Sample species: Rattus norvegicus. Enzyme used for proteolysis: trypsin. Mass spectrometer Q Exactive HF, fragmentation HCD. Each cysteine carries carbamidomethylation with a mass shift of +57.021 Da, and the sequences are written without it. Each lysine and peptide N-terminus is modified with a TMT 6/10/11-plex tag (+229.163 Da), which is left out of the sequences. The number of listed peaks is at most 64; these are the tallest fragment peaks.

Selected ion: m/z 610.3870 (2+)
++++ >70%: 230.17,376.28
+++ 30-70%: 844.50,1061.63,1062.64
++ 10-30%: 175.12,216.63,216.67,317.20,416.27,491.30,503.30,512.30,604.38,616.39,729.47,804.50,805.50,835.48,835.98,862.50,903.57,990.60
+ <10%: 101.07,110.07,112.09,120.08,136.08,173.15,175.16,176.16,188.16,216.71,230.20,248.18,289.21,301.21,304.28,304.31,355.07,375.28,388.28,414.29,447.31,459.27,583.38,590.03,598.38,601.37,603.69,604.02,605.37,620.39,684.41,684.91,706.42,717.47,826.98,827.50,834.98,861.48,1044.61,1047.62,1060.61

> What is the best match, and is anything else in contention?
SVSLLDK - almost certain

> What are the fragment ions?
  230.17 tag ion
  289.21 a1
  317.20 b1
  376.28 y1
  388.28 a2
  416.27 b2
  491.30 y2
  503.30 b3
  598.38 b4-H2O
  601.37 precursor-H2O^2+
  604.38 y3
  616.39 b4
  717.47 y4
  729.47 b5
  804.50 y5
  844.50 b6
  903.57 y6

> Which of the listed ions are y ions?
y1, y2, y3, y4, y5 and y6.

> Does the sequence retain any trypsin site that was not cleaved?
There are none.

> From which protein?
Leucyl-cystinyl aminopeptidase (Lnpep, P97629), residues 670 to 676.